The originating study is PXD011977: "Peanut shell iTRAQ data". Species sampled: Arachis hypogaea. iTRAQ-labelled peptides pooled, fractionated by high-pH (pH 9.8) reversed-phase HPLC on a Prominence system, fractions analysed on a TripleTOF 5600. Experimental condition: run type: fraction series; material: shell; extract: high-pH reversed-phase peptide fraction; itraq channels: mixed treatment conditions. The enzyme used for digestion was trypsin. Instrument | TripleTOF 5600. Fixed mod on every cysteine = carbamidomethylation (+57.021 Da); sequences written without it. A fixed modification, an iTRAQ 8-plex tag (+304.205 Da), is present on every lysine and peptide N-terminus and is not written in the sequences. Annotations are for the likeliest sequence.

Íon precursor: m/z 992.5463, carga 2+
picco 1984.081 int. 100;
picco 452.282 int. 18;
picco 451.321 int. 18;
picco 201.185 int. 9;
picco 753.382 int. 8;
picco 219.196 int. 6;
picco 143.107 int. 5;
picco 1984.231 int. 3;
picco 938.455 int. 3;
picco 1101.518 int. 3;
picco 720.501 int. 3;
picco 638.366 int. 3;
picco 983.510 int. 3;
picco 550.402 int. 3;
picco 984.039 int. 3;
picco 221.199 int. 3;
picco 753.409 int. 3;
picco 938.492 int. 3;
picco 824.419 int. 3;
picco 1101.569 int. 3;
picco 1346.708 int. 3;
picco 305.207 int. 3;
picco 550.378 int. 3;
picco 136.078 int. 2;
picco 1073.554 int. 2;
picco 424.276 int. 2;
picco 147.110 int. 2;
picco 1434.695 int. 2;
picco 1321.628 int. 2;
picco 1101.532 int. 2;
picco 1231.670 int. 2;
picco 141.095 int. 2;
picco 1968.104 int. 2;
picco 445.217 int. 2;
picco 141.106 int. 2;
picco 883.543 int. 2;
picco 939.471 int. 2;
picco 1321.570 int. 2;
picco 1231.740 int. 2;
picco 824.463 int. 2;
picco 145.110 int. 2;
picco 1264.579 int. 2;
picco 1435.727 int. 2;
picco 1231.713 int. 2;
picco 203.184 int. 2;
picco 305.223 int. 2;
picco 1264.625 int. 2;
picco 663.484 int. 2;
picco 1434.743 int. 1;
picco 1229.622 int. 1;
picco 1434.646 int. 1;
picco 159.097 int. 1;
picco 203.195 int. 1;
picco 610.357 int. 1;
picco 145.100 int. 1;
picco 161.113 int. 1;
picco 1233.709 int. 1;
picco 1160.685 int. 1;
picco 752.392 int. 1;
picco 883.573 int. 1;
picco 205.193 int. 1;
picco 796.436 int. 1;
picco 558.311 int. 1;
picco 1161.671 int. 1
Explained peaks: 451.321 y1 +K, 550.378 y2 +V, 663.484 y3 +L, 720.501 y4 +G, 883.543 y5 +Y, 1231.713 y8 +ANY, 1346.708 y9 +D, 452.282 b1 +F, 638.366 b2 +W, 753.382 b3 +D, 824.419 b4 +A, 938.455 b5 +N, 1101.532 b6 +Y, 1264.579 b7 +Y, 1321.628 b8 +G, 1434.695 b9 +L, 610.357 a2, 984.039 p-NH3++, 1984.081 p, 136.078 imm(Y)
Proposed peptide: FWDANYYGLVK
Match probability: 99%
Modified residues: only the fixed ones; Error: +3.3 ppm; Explained intensity: 65%; Bonds covered: 10 of 10; Measured neutral mass: 1983.078 Da; Order not shown by the fragments: none